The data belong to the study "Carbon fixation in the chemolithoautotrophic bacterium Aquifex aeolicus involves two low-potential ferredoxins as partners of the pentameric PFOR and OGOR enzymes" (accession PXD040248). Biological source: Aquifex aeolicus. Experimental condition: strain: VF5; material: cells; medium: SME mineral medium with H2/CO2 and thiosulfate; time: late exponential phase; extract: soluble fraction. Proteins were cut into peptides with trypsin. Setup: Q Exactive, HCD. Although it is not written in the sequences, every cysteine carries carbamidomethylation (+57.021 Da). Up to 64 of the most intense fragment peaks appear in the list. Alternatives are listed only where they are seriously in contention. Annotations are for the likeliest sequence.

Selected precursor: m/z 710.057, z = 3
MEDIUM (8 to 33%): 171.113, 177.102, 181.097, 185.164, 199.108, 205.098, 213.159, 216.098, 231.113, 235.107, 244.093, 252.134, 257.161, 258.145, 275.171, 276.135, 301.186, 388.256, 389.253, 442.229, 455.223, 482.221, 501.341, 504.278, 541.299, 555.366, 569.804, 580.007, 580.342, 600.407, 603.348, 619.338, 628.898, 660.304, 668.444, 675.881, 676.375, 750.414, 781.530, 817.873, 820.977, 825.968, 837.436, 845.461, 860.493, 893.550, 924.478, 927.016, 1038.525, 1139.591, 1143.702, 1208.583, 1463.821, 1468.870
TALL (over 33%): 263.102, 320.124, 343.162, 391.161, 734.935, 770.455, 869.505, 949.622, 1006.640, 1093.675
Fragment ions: 275.171 y2, 388.256 y3, 501.341 y4, 600.407 y5, 893.550 y8, 1006.640 y9, 1143.702 y10, 628.898 y11++, 1468.870 y13, 734.935 y13++, 770.455 y14++, 820.977 y15++, 869.505 y16++, 927.016 y17++, 276.135 b3, 391.161 b4, 660.304 b7, 257.161 y2-H2O, 258.145 y2-NH3, 860.493 y16-H2O++, 171.113 internal LG, 177.102 internal GF-CO, 181.097 internal PT-H2O, 185.164 internal VL-CO, 199.108 internal PT, 205.098 internal GF, 213.159 internal VL, 235.107 internal FD-CO, 263.102 internal FD, 320.124 internal GFD
Candidate sequences:
- AGFDPTAPDLHLGHVVLLQK (very strong)
PTMs: none; Molecular formula: C98H154N26O27; Calculated monoisotopic mass: 2127.1477 Da; Bonds covered: 13 of 19; Protein: Tyrosine--tRNA ligase (tyrS, O67632); Protein positions: 37-56